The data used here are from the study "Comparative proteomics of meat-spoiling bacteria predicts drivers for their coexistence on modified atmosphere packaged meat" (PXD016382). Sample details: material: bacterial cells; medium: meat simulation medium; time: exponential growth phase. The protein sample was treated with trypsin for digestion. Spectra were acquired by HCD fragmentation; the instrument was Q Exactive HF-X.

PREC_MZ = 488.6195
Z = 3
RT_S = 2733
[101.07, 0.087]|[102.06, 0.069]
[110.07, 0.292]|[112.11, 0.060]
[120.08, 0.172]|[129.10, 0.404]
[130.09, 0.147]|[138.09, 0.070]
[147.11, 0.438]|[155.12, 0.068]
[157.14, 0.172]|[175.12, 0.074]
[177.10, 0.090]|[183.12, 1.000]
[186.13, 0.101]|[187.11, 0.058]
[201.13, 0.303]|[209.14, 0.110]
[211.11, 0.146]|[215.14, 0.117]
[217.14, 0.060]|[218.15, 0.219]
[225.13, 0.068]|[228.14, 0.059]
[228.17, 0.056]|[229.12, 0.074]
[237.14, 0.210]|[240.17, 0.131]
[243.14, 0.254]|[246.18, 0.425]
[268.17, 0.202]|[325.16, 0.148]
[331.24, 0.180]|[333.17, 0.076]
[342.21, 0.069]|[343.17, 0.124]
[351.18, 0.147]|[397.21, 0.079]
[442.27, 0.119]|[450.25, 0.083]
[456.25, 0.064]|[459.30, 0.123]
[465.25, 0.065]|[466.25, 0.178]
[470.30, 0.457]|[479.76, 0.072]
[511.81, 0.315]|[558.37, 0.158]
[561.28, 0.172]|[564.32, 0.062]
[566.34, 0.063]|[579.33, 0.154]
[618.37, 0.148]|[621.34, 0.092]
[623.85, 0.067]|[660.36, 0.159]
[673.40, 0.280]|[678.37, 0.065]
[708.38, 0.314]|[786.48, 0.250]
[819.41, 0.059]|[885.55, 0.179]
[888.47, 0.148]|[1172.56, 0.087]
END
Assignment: EVNVHVIDVQIAK
How sure: confident, 99%
PTMs: none
Chemical formula: C65H110N18O20
Calculated monoisotopic mass: 1462.8144 Da
Precursor mass error: +15.2 ppm
Matched intensity: 51%
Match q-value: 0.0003
Source protein: Asp23/Gls24 family envelope stress response protein (BTBSAS_100034, A0A1D2KQA6)
Protein's organism: Brochothrix thermosphacta
Measured neutral mass: 1462.837 Da
Order not fixed by the main ion series: E1-V2
Explained peaks:
| m/z | ion |
|---|---|
| 147.11 | y1 +K |
| 218.15 | y2 +A |
| 331.24 | y3 +I |
| 459.30 | y4 +Q |
| 558.37 | y5 +V |
| 673.40 | y6 +D |
| 786.48 | y7 +I |
| 885.55 | y8 +V |
| 511.81 | y9++ +H |
| 618.37 | y11++ +NV |
| 229.12 | b2 +EV |
| 343.17 | b3 +N |
| 678.37 | b6 +VHV |
| 623.85 | b11++ |
| 129.10 | y1-H2O |
| 130.09 | y1-NH3 |
| 442.27 | y4-NH3 |
| 211.11 | b2-H2O |
| 325.16 | b3-H2O |
| 660.36 | b6-H2O |
| 888.47 | b8-H2O |
| 102.06 | a1 |
| 201.13 | a2 |
| 209.14 | internal VH-CO |
| 228.14 | internal VQ |
| 237.14 | internal VH |
| 351.18 | internal NVH |
| 450.25 | internal VNVH |
| 456.25 | internal IDVQ |
| 465.25 | internal HVID |
| 101.07 | imm Q |
| 110.07 | imm H |